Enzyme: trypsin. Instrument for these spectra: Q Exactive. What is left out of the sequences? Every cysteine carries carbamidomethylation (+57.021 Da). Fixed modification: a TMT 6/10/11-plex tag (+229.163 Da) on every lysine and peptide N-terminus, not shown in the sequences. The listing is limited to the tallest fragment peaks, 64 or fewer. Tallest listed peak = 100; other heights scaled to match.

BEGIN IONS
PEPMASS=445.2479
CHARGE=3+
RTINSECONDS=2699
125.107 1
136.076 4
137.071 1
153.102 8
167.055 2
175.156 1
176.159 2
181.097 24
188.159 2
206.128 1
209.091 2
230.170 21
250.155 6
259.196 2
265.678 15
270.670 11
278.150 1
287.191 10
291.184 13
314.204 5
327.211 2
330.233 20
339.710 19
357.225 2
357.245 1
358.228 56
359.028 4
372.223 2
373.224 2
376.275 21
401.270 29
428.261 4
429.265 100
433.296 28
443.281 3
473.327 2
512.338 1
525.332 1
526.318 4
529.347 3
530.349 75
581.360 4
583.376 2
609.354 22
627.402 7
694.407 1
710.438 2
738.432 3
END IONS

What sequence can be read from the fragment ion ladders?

Converting the precursor at m/z 445.2479 (3+) to neutral mass gives 1332.722 Da.

y ions, from the C-terminus, starting at water plus a proton (19.018):
y1 376.275: +357.257 = K(+229.16)
y2 433.296: +57.021 = G
y3 530.349: +97.053 = P
y4 627.402: +97.053 = P
Mass difference, last y ion to MH+: 706.33 = residues not identified by this step

b ladder, read from the N-terminal end, beginning with a proton (1.007):
b1 287.191: +286.184 = G with the terminal +229.16
b2 358.228: +71.037 = A
b3 429.265: +71.037 = A
b4 526.318: +97.053 = P

Between the cleavages of b 526.318 and y 627.402, by the precursor mass: 181.02 = T(+79.97)

The match is GAAPT[+79.9663]PPGK (calculated mass 1332.721 Da).

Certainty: confident
Peak annotations: tag ion = 230.170; a1 = 259.196; y3²⁺ = 265.678; b1 = 287.191; y4²⁺ = 314.204; a2 = 330.233; b2 = 358.228; y1 = 376.275; a3 = 401.270; b3 = 429.265; y2 = 433.296; y3-H2O = 512.338; b4 = 526.318; y3 = 530.349; b5-H3PO4 = 609.354; y4 = 627.402; y5-H3PO4 = 710.438